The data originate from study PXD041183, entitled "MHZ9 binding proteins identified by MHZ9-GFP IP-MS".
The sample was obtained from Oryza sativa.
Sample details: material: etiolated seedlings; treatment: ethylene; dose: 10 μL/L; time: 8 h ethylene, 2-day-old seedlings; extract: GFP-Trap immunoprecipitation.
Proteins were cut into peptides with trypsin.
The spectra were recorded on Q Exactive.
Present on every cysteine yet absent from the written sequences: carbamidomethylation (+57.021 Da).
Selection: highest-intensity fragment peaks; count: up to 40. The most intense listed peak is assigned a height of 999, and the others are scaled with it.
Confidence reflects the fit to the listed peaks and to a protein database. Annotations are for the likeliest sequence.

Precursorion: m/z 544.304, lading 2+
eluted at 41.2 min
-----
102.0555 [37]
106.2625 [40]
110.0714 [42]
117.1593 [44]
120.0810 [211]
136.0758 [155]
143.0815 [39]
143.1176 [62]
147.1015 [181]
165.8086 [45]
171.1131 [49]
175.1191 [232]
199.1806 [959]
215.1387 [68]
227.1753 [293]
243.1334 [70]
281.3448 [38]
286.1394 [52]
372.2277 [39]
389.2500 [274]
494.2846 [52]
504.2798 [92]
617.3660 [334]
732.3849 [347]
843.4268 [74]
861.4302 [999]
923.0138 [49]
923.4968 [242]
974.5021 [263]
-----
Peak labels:
175.1191 → y1 +R
389.2500 → y3 +TL
504.2798 → y4 +D
617.3660 → y5 +L
732.3849 → y6 +D
861.4302 → y7 +E
974.5021 → y8 +L
227.1753 → b2 +IL
372.2277 → y3-NH3
843.4268 → y7-H2O
199.1806 → a2
215.1387 → int(TL)
243.1334 → int(LE)
102.0555 → E immonium
Best candidate: ILEDLDTLR (confidence 99%)
Modifications: none; Matched intensity: 76%; Backbone bonds with an ion: 7 of 8; Neutral mass: 1086.593 Da; Residues the ladder does not order: T7-L8